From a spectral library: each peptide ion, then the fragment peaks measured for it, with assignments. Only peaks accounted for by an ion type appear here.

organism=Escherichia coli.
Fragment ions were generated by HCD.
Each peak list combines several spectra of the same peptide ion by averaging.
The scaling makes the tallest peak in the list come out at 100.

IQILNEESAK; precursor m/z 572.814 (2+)
102.055 30 = imm. E,
129.103 81 = y1-18,
130.087 34 = y1-17,
147.113 71 = y1,
201.124 54 = y2-17,
214.156 29 = a2,
242.150 100 = b2,
305.182 43 = y3,
677.311 45 = y6,
790.397 53 = y7,
903.477 33 = y8
Assignment confidence: 0.99